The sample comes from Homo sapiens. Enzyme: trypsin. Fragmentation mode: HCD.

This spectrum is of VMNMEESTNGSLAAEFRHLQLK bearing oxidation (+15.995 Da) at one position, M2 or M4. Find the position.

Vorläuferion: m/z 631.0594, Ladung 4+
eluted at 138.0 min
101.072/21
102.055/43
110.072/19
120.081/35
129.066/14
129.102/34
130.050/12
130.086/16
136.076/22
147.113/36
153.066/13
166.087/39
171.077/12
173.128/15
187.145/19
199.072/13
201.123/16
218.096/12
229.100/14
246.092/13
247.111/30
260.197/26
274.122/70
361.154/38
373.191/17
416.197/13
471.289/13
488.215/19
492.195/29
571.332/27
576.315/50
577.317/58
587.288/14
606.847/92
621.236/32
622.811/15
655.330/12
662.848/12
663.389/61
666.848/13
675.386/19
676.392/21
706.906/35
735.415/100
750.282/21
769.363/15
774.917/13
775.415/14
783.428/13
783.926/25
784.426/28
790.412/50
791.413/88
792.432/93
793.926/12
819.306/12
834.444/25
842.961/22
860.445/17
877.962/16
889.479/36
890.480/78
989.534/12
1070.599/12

A fit to b2 at 247.111 and b3 at 361.154 is obtained with M2 and not with M4. Modification site M2, peptide VM(+15.99)NMEESTNGSLAAEFRHLQLK.

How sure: 98%
Marked peaks:
  101.07 imm(Q)
  102.06 imm(E)
  110.07 imm(H)
  120.08 imm(F)
  129.10 y1-H2O
  130.09 y1-NH3
  147.11 y1
  173.13 internal SL-CO
  201.12 internal SL
  218.10 internal NM-CO
  229.10 b2-H2O
  246.09 internal NM
  247.11 b2
  260.20 y2
  361.15 b3
  471.29 y7++
  492.20 b4
  571.33 y9++
  606.85 y10++
  621.24 b5
  663.39 y11++
  706.91 y12++
  735.42 y13++
  750.28 b6
  783.43 y14-H2O++
  783.93 y14-NH3++
  784.43 y14-NH3++ iso1
  792.43 y14++
  819.31 b7-H2O
  834.44 y15-NH3++
  842.96 y15++
  877.96 y16-NH3++